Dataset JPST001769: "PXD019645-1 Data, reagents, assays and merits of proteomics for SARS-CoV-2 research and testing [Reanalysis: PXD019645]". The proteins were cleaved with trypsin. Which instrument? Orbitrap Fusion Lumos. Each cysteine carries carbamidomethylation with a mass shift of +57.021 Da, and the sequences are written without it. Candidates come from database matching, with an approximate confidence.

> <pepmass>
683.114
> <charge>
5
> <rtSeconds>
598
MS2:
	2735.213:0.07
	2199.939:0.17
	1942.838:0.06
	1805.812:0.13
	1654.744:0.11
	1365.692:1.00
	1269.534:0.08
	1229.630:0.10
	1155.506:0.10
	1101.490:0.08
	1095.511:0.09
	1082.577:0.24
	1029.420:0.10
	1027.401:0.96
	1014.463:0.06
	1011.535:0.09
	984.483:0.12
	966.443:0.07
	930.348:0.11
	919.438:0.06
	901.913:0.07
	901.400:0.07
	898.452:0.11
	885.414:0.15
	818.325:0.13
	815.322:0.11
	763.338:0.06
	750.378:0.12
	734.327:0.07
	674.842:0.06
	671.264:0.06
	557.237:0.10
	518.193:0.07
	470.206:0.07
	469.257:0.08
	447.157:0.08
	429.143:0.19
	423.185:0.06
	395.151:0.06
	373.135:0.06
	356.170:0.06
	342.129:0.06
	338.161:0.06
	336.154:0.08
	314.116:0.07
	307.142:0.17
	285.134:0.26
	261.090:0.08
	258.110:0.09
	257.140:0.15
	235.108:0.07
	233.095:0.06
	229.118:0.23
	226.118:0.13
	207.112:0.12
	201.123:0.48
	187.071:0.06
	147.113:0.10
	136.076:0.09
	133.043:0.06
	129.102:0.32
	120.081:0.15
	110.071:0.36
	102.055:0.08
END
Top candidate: VESFTIHNGQVPCHFEFINKPDEESYCK
Chance of being right: 99%
Modified residues: only the fixed ones
Chemical formula: C151H219N39O48S2
Theoretical neutral mass: 3410.5336 Da
Intensity explained: 55%
Bond coverage: 13 of 27
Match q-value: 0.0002
Order not fixed by the main ion series: V1-E2, S3-I6, H7-V11, P12-H14, F15-I18
Annotated peaks:
m/z 102.055: imm E
m/z 110.071: imm H
m/z 120.081: imm F
m/z 129.102: y1-H2O
m/z 133.043: imm C(cam)
m/z 136.076: imm Y
m/z 147.113: y1
m/z 201.123: a2
m/z 207.112: int. SF-CO
m/z 229.118: b2
m/z 235.108: int. SF
m/z 257.140: int. HF-CO
m/z 285.134: int. HF
m/z 307.142: y2
m/z 336.154: int. SFT
m/z 342.129: int. PDE
m/z 395.151: int. PCH
m/z 470.206: y3
m/z 557.237: y4
m/z 815.322: y6
m/z 818.325: int. PCHFEF
m/z 930.348: y7
m/z 1027.401: y8
m/z 1095.511: b10-H2O
m/z 1155.506: y9
m/z 1269.534: y10
m/z 1805.812: y14
m/z 2199.939: y17
m/z 2735.213: y22